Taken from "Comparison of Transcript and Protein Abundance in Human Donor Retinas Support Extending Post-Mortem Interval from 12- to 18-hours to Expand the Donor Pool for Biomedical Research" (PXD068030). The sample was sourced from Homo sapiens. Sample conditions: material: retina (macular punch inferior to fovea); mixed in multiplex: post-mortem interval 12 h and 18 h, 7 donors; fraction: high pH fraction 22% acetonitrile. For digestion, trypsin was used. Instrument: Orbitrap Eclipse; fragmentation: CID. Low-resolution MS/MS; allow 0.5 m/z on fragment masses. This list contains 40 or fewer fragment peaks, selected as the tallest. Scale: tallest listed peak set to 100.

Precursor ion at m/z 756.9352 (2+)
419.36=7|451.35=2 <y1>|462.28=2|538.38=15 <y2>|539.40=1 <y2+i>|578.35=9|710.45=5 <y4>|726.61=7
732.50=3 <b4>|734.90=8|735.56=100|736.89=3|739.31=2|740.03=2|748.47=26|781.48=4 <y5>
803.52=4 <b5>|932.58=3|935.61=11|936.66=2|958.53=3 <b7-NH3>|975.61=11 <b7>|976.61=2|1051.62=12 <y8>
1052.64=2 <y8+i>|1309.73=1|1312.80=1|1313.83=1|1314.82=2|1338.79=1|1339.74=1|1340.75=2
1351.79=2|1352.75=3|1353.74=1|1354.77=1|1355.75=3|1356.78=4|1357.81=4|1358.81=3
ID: [TMTpro]-R[Deamidated]GNVAGDSK[TMTpro] (85%)
Calculated monoisotopic mass: 1511.8553 Da
Error: +0.4 ppm
Intensity explained: 23%
Cleavages seen: 5 of 8
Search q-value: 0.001
Observed mass: 1511.856 Da
Residues whose order the peaks leave open: G2-V4, G6-D7